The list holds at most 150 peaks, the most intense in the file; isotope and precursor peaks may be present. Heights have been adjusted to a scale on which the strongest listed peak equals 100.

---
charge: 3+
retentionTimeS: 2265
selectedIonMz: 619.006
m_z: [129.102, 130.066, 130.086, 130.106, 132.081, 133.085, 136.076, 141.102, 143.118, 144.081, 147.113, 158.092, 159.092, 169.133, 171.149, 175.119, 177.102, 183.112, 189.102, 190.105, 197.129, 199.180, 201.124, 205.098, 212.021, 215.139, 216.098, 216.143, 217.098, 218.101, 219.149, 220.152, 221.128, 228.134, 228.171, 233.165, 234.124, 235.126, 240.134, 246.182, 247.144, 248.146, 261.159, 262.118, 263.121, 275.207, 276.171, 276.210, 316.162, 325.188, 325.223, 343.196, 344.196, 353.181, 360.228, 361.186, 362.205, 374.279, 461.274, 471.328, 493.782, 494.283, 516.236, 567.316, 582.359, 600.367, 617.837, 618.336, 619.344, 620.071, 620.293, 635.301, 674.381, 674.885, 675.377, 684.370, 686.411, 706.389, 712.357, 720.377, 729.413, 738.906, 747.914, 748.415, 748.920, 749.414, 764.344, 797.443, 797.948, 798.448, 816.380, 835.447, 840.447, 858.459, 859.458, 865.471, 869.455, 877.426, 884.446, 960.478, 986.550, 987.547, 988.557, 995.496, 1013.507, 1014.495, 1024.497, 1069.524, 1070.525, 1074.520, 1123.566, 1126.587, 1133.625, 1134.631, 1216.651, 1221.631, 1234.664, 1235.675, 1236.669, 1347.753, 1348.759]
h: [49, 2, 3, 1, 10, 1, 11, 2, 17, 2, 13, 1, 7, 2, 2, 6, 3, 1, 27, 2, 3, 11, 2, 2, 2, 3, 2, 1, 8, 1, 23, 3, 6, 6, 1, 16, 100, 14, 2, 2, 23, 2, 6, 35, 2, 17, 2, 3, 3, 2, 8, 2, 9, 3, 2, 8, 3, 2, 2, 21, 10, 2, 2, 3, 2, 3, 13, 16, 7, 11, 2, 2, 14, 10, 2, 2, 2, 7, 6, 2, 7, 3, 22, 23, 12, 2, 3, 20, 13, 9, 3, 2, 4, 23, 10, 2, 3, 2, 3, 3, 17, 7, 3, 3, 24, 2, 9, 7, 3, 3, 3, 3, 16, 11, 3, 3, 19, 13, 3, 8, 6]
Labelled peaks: 129.102 is y1-18, 130.086 is y1-17, 130.106 is y1-18 M+1, 147.113 is y1, 169.133 is internal PV-28, 197.129 is internal PV, 215.139 is internal IT, 219.149 is internal FV-28, 220.152 is internal FV-28 M+1, 228.171 is internal VK, 233.165 is internal FI-28, 234.124 is a2, 235.126 is a2 M+1, 247.144 is internal FV, 248.146 is internal FV M+1, 261.159 is internal FI, 262.118 is b2, 263.121 is b2 M+1, 275.207 is y2, 276.171 is internal FK, 276.210 is y2 M+1, 325.223 is internal PVK, 344.196 is internal FIT-18, 360.228 is internal VFI, 361.186 is b3, 362.205 is internal FIT, 374.279 is y3, 461.274 is internal VFIT, 471.328 is y4, 493.782 is y8(2+), 494.283 is y8(2+) M+1, 567.316 is y9(2+), 582.359 is y5-18, 600.367 is y5, 674.381 is y11(2+), 674.885 is y11(2+) M+1, 729.413 is y6, 738.906 is y12-18(2+), 747.914 is y12(2+), 748.415 is y12(2+) M+1, 748.920 is y12(2+) M+2, 797.443 is y13(2+), 797.948 is y13(2+) M+1, 798.448 is y13(2+) M+2, 840.447 is y7-18, 858.459 is y7, 859.458 is y7 M+1, 869.455 is b7, 986.550 is y8, 987.547 is y8 M+1, 988.557 is y8 M+2, 1126.587 is b9, 1133.625 is y9, 1134.631 is y9 M+1, 1216.651 is y10-18, 1234.664 is y10, 1235.675 is y10 M+1, 1236.669 is y10 M+2, 1347.753 is y11, 1348.759 is y11 M+1
Possible identities:
- [+57.0215]-GFVFITFKEEEPVKK | more likely than not

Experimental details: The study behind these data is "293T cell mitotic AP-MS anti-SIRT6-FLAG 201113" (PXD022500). Taxonomy: Homo sapiens. Sample conditions: strain: HEK293T; material: cells; treatment: paclitaxel (mitotic arrest); time: mitosis; medium: DMEM with 10% fetal bovine serum; extract: anti-FLAG immunoprecipitation, in-gel digest. Proteins were proteolysed with trypsin. These are HCD spectra acquired on Q Exactive HF.